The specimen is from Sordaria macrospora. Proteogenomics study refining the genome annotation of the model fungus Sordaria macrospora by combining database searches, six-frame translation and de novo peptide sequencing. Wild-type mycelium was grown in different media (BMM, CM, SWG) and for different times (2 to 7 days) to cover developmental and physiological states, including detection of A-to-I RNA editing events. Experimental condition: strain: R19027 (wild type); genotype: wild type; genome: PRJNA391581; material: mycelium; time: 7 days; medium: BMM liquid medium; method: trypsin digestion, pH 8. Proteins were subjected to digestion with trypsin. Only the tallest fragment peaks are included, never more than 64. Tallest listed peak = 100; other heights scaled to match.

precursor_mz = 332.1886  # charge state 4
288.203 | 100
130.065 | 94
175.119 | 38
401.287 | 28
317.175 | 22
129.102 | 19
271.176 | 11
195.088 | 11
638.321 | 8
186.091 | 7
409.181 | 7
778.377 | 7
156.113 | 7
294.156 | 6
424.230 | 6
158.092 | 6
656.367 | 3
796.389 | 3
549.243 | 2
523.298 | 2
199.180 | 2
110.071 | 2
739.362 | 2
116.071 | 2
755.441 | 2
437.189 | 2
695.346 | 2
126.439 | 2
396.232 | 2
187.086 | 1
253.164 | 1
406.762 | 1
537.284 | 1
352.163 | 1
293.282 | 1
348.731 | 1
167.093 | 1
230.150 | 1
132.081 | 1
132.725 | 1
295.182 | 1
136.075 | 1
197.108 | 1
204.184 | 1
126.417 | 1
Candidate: TKGHVDWTIIR
Confidence: high
Intensity explained: 55% | Bond coverage: 7 of 10 | Species: Sordaria macrospora | Neutral mass: 1324.725 Da | Residues whose order the peaks leave open: T1-K2, G3-H4, W7-T8
Explained peaks:
175.12 → y1
288.20 → y2
401.29 → y3
230.15 → b2
424.23 → b4
523.30 → b5
638.32 → b6
158.09 → y1-NH3
271.18 → y2-NH3
396.23 → a4
167.09 → internal GH-CO
195.09 → internal GH
294.16 → internal GHV
352.16 → internal HVD
409.18 → internal GHVD
110.07 → Imm-H